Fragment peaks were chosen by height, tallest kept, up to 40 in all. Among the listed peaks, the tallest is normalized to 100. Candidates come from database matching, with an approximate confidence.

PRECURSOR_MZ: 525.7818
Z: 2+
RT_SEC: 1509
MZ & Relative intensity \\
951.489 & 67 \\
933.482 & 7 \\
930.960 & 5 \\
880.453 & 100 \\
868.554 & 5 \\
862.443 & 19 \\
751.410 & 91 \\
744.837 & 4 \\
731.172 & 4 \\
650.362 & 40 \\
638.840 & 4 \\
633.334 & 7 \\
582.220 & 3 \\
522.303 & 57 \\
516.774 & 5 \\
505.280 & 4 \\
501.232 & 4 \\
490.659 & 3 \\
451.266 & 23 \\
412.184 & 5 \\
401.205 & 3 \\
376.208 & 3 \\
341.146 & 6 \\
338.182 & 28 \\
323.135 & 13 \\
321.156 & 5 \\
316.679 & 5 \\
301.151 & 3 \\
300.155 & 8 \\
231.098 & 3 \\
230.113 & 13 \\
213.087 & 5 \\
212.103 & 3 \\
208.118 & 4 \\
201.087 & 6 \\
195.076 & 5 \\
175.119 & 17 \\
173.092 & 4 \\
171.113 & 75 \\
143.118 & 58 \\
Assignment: VAETQAIYR, 0.99
Molecular formula: C46H75N13O15
Theoretical neutral mass: 1049.5506 Da
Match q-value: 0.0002
Source protein: Transcriptional regulator (THSYN_07930, A0A2K8U5Q6)
Position in protein: 101-109
Organism: Candidatus Thiodictyon
Measured neutral mass: 1049.549 Da
Order not fixed by the main ion series: none
Peak assignments:
175.119 y1
338.182 y2
451.266 y3
522.303 y4
650.362 y5
751.410 y6
376.208 y6²⁺
880.453 y7
951.489 y8
171.113 b2
300.155 b3
401.205 b4
321.156 y2-NH3
505.280 y4-NH3
633.334 y5-NH3
862.443 y7-H2O
933.482 y8-H2O
143.118 a2
516.774 parent-H2O²⁺
173.092 internal-AE-CO
201.087 internal-AE
212.103 internal-TQ-H2O
213.087 internal-ET-H2O
230.113 internal-TQ
231.098 internal-ET
301.151 internal-TQA

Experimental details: Organism(s): Candidatus Thiodictyon syntrophicum str. Cad16. Sample conditions: strain: Cad16T; genome: GCA_002813775.1; material: cells from in situ dialysis bag culture; medium: autotrophic Pfennig's medium II; setting: Lake Cadagno chemocline, in situ. The protease used was trypsin. MS/MS on Q Exactive, fragmentation by HCD.